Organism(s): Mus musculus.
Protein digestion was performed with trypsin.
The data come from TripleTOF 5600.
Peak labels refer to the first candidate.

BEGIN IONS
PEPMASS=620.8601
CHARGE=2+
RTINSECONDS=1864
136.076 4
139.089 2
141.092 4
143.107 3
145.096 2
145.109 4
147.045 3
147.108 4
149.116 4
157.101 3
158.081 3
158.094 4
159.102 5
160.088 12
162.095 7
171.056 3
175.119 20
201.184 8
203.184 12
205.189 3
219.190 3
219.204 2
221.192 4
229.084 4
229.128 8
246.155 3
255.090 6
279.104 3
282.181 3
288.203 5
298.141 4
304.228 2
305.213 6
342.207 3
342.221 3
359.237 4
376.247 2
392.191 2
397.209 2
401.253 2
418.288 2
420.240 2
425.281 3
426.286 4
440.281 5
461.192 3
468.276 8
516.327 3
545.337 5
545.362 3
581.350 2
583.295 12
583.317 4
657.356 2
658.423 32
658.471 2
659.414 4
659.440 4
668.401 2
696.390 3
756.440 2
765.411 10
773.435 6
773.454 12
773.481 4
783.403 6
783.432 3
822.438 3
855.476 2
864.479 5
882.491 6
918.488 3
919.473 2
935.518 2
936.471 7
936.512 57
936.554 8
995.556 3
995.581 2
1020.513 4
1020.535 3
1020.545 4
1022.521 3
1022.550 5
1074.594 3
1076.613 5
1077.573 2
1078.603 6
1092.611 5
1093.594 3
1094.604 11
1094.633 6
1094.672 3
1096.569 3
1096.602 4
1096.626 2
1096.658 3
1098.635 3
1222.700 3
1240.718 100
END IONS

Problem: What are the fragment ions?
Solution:
mz,ion
136.076,immonium Y
158.094,y1-NH3
175.119,y1
229.128,y2-NH3
246.155,y2
305.213,tag ion
359.237,y3
440.281,a1
468.276,b1
545.337,y5
583.295,b2
658.423,y6
668.401,a3
696.390,b3
756.440,y7-NH3
765.411,b4-H2O
773.454,y7
783.432,b4
864.479,b5-H2O
882.491,b5
995.581,b6
1240.718,p

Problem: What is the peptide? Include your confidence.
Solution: (itraq8)-YDLSVLAR [almost certain, 99%]

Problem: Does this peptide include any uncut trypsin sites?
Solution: Zero.